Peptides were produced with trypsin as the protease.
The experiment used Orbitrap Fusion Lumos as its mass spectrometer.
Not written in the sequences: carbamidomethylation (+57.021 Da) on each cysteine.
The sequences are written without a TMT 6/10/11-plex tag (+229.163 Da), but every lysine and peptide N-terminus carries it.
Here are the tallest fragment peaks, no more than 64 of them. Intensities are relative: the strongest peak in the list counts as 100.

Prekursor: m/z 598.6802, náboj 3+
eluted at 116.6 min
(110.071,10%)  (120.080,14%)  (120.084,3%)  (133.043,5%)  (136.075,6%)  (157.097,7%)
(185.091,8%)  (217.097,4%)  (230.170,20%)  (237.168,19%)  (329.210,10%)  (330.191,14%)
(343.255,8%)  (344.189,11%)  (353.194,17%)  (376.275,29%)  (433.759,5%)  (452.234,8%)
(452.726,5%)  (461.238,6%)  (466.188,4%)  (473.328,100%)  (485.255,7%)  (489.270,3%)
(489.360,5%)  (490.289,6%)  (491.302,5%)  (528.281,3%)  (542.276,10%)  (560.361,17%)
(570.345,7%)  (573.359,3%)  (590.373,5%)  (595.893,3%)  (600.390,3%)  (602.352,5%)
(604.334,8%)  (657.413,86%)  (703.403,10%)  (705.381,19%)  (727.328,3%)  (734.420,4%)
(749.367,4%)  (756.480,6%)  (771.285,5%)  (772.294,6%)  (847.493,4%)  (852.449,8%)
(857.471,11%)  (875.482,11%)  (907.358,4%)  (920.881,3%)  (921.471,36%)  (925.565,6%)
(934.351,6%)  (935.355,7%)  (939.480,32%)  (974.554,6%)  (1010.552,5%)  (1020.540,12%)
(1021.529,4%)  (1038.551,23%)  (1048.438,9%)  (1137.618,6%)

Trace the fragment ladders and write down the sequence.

From precursor m/z 598.6802 and charge 3+, the neutral mass comes to 1793.019 Da.

y ions, from the C-terminus, starting at water plus a proton (19.018):
y1 376.275: +357.257 = K(+229.16)
y2 473.328: +97.053 = P
y3 560.361: +87.033 = S
y4 657.413: +97.052 = P
y5 756.480: +99.067 = V
Step from the final y ion to the whole peptide (MH+): 1037.55 = an open gap

b ladder, starting at 1.007 for a proton, read from the N-terminus:
b1 343.255: +342.248 = L/I with the terminal +229.16
b2 490.289: +147.034 = M(+15.99)
b3 604.334: +114.045 = N
b4 705.381: +101.047 = T
b5 852.449: +147.068 = F
b6 939.480: +87.031 = S
b7 1038.551: +99.071 = V
b8 1137.618: +99.067 = V

Answer: the peptide is IM[+15.9949]NTFSVVPSPK, with calculated mass 1793.016 Da. The steps do not tell L from I, so the letters chosen there are not shown by the ladders.

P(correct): 99%
Fragment annotation: 120.080 Imm-F | 157.097 PS-28 internal | 185.091 PS internal | 230.170 tag ion | 237.168 y_2^2 | 329.210 y_4^2 | 343.255 b_1 | 376.275 y_1 | 473.328 y_2 | 490.289 b_2 | 560.361 y_3 | 604.334 b_3 | 657.413 y_4 | 705.381 b_4 | 756.480 y_5 | 852.449 b_5 | 875.482 b_6-64 | 921.471 b_6-18 | 939.480 b_6 | 974.554 b_7-64 | 1010.552 a_7 | 1020.540 b_7-18 | 1021.529 b_7-17 | 1038.551 b_7 | 1137.618 b_8